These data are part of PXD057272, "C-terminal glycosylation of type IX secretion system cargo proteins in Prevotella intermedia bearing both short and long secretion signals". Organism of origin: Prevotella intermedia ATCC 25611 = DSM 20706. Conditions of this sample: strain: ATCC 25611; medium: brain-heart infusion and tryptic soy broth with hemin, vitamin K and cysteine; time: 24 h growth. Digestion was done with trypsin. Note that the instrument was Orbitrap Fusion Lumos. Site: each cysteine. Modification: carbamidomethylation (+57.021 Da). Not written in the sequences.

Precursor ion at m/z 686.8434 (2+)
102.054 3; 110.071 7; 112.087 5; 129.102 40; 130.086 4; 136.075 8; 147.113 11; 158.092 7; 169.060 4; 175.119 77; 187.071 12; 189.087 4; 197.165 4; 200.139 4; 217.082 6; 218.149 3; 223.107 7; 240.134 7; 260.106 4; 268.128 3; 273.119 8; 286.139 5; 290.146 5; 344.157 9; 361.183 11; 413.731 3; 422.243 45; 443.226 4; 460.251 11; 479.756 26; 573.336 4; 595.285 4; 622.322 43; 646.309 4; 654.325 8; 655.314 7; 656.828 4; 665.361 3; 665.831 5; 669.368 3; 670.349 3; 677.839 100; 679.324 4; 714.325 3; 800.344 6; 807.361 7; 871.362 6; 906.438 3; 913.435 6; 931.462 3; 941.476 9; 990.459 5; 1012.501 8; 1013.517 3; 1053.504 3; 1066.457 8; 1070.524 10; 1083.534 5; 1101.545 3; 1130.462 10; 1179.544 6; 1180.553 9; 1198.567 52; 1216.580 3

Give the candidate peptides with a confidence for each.
EGVEDRNIVADR (very high)

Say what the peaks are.
175.119 -> y(1) | 290.146 -> y(2) | 361.183 -> y(3) | 460.251 -> y(4) | 573.336 -> y(5) | 422.243 -> y(7)^2 | 479.756 -> y(8)^2 | 622.322 -> y(11)^2 | 187.071 -> b(2) | 286.139 -> b(3) | 913.435 -> b(8) | 1012.501 -> b(9) | 1083.534 -> b(10) | 1198.567 -> b(11) | 158.092 -> y(1)-17 | 273.119 -> y(2)-17 | 344.157 -> y(3)-17 | 443.226 -> y(4)-17 | 669.368 -> y(6)-18 | 670.349 -> y(6)-17 | 413.731 -> y(7)-17^2 | 941.476 -> y(8)-17 | 1070.524 -> y(9)-17 | 169.060 -> b(2)-18 | 268.128 -> b(3)-18 | 1180.553 -> b(11)-18 | 102.054 -> a(1) | 677.839 -> p-18^2 | 112.087 -> R-17 immonium

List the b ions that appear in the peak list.
b2, b3, b8, b9, b10 and b11.

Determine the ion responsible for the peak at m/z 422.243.
The peak at m/z 422.243 is assigned to y(7)^2, which represents the last 7 residues (RNIVADR), charge 2+.